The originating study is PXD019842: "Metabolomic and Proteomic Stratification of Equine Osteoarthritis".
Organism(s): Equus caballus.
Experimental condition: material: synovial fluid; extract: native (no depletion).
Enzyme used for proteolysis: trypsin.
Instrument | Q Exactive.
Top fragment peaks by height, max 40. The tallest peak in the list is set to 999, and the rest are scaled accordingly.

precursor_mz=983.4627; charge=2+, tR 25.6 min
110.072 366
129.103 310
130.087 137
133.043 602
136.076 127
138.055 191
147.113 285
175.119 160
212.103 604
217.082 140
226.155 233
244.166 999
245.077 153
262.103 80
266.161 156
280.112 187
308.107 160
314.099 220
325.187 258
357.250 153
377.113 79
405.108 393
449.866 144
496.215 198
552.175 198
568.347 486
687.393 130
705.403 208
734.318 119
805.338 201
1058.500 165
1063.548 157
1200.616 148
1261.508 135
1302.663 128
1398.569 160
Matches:
1. N(+0.98)EC(+57.02)FLTHKDDHPNLPK, 0.98
Calculated mass: 1964.9051 Da | Share of listed intensity explained: 83% | Cleavages seen: 10 of 15 | Order taken from the database: N1-E2, L5-T6, K8-D10, P12-N13
Assignments: imm H = 110.07 | y1-H2O+ = 129.10 | y1-NH3+ = 130.09 | imm C(cam) = 133.04 | y1+ = 147.11 | internal-PN = 212.10 | a2+ = 217.08 | y2-H2O+ = 226.16 | y2+ = 244.17 | b2+ = 245.08 | internal-HK = 266.16 | internal-C(+57.02)F-CO = 280.11 | internal-C(+57.02)F = 308.11 | internal-PNL = 325.19 | y3+ = 357.25 | a3+ = 377.11 | b3+ = 405.11 | internal-HKDD = 496.22 | b4+ = 552.18 | y5+ = 568.35 | y6+ = 705.40 | b13++ = 805.34 | y9+ = 1063.55 | y10+ = 1200.62 | b10+ = 1261.51 | b11+ = 1398.57